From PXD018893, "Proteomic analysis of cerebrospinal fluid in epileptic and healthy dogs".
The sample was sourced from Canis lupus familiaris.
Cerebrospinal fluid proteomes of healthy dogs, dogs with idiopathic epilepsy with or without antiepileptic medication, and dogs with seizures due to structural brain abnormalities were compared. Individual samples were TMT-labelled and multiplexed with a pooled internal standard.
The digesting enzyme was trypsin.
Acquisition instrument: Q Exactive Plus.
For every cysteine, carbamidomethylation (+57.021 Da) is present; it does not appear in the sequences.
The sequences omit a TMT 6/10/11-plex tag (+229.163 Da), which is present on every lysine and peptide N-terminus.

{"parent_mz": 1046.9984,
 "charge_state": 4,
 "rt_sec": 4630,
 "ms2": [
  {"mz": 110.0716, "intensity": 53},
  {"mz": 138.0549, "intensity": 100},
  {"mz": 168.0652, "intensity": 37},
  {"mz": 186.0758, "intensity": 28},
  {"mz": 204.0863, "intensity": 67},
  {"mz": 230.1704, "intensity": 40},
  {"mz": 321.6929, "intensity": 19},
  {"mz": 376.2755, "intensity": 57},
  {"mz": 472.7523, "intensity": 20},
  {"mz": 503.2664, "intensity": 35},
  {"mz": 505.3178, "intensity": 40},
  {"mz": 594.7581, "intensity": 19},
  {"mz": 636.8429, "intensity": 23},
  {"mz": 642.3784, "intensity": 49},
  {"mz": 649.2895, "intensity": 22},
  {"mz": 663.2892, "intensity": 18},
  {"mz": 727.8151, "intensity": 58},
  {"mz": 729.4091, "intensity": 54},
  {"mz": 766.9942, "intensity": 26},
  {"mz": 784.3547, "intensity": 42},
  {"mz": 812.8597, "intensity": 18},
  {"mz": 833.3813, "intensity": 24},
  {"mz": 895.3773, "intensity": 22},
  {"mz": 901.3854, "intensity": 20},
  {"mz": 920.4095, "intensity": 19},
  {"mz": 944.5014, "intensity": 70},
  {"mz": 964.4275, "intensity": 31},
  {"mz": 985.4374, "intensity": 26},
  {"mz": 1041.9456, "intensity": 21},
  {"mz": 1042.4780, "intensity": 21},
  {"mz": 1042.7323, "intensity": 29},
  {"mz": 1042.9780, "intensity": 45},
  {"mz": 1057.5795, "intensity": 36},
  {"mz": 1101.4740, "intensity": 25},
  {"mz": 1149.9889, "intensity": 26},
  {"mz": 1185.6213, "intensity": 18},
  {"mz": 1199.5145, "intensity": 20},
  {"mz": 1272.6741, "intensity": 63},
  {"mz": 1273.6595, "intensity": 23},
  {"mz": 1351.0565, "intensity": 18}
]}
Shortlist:
1. ASDESNMHSHEIGSQENSEVSSELVSQLSQSHEK (confidence 99%)
Modified residues: only the fixed ones
Formula: C165[13C]8H276N48[15N]2O68S
Theoretical neutral mass: 4183.9606 Da
Error: +0.9 ppm
Matched intensity: 75%
Bonds covered: 22 of 33
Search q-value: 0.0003
Measured neutral mass: 4183.964 Da
Stretches of unproven order: A1-D3, E4-N6, S14-Q15, E16-N17, S18-E19, S21-E23, L24-V25, S29-Q30
Matched peaks: 944.5014: y6, 1272.6741: y9, 727.8151: b11++, 376.2755: y1, 729.4091: y4, 110.0716: immonium H, 642.3784: y3, 1042.9780: parent-NH3++++ M+1, 784.3547: b12++, 505.3178: y2, 230.1704: whole tag, 1057.5795: y7, 503.2664: b3, 964.4275: b7, 1042.7323: parent-NH3++++, 1149.9889: b19++, 766.9942: b19+++, 1101.4740: b8, 833.3813: b6, 636.8429: y9++, 1041.9456: b17++, 1042.4780: parent-H2O++++, 472.7523: y6++, 1199.5145: b20++, 920.4095: b15++, 594.7581: b9++, 321.6929: y3++, 1351.0565: b23++, 1185.6213: y8, 663.2892: b10++, 812.8597: b13++